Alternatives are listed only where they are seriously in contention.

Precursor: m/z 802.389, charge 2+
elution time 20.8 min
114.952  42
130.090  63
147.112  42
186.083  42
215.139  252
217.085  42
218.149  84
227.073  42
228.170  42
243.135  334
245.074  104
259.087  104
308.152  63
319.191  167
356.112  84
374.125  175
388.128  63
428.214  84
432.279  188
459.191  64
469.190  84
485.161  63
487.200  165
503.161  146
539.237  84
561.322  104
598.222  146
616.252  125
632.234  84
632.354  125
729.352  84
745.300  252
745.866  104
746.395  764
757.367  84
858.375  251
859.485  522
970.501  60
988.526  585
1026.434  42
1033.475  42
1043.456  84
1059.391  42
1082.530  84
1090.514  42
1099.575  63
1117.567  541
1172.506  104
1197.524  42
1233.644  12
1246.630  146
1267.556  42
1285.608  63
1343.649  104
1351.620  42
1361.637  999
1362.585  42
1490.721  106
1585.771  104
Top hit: LEDEEEINAELTAK (99%)
Theoretical neutral mass: 1602.7625 Da
Bond coverage: 12 of 13
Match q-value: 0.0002
Precursor neutral mass: 1602.763 Da
Residues the ladder does not order: L1-E2
Annotation: 147.11 [y1], 218.15 [y2], 319.19 [y3], 432.28 [y4], 561.32 [y5], 632.35 [y6], 746.40 [y7], 859.49 [y8], 988.53 [y9], 1117.57 [y10], 1246.63 [y11], 1361.64 [y12], 243.14 [b2], 487.20 [b4], 616.25 [b5], 745.30 [b6], 858.38 [b7], 1043.46 [b9], 1172.51 [b10], 1099.58 [y10-H2O], 1343.65 [y12-H2O], 469.19 [b4-H2O], 1026.43 [b9-NH3], 1267.56 [b11-H2O], 215.14 [a2], 245.07 [internal ED], 428.21 [internal EINA], 503.16 [internal EDEE]

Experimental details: Sample: Dicentrarchus labrax. Sample details: run type: pooled QC. Peptides were produced with trypsin as the protease. MS/MS acquired on TripleTOF 5600.